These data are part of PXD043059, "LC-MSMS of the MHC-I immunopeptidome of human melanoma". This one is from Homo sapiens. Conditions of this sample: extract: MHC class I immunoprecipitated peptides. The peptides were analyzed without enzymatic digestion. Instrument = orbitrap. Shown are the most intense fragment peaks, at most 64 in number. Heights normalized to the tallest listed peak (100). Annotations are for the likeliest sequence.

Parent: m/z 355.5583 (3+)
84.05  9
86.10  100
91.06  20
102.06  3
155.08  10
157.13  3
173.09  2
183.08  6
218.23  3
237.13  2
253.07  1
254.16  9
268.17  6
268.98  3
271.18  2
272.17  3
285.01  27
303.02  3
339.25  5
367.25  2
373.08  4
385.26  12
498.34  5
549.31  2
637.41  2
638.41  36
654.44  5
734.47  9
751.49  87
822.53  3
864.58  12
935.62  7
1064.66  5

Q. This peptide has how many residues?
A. 9 residues.

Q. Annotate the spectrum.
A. 86.10 = L/I immonium | 751.49 = y6 | 385.26 = y3 | 864.58 = y7 | 254.16 = internal PR | 734.47 = y6-NH3 | 84.05 = E-H2O immonium | 935.62 = y8 | 183.08 = b2-H2O | 498.34 = y4 | 654.44 = y5 | 1064.66 = parent | 102.06 = a1 | 173.09 = a2 | 367.25 = y3-H2O | 637.41 = y5-NH3 | 549.31 = b5-H2O

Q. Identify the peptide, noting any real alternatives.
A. EAIPRIPRL
Confidence: almost certain

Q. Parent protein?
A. Transient receptor potential cation channel subfamily M member 1 (TRPM1, Q7Z4N2), residues 1513 to 1521.

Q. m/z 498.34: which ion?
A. m/z 498.34 is assigned as y4, that is, the last 4 residues (IPRL), charge 1+.

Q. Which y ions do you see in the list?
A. y3, y4, y5, y6, y7 and y8.